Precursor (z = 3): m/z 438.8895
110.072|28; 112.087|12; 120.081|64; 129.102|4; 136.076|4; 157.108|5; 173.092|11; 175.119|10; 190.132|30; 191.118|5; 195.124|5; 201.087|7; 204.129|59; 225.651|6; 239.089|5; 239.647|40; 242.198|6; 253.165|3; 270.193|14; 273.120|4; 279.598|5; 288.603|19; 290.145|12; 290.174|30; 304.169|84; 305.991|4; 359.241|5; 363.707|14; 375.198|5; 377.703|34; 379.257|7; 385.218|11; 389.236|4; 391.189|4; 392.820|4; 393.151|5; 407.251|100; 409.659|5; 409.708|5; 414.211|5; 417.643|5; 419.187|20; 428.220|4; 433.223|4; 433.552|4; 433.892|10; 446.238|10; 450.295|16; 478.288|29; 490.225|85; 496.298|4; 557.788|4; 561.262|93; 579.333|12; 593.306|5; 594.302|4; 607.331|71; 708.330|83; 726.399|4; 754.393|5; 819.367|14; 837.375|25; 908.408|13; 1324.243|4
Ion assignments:
- 110.072: imm. H
- 112.087: imm. R-NH3
- 120.081: imm. F
- 173.092: internal AE-CO
- 195.124: b3-H2O(2+)
- 201.087: internal AE
- 204.129: b3(2+)
- 239.647: b4(2+)
- 242.198: a2
- 253.165: b2-NH3
- 270.193: b2
- 273.120: y2-NH3
- 290.145: y2
- 304.169: b5(2+)
- 377.703: b6(2+)
- 379.257: a3
- 389.236: b3-H2O
- 407.251: b3
- 419.187: y3
- 450.295: a4
- 478.288: b4
- 490.225: y4
- 561.262: y5
- 579.333: a5
- 607.331: b5
- 708.330: y6
- 726.399: a6
- 754.393: b6
- 819.367: y7-H2O
- 837.375: y7
- 908.408: y8
Best candidate: RLHAEFAAERD
ID confidence: 0.99
Modifications: none; Molecular formula: C56H87N19O18; Mass error: -0.7 ppm; Intensity explained: 79%; Cleavages seen: 8 of 10; Protein: dCTP pyrophosphatase 1 (DCTPP1, Q9H773); Measured neutral mass: 1313.647 Da; Residues the ladder does not order: R1-L2, R10-D11

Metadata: The analysed material came from Homo sapiens. Fragmentation mode: HCD.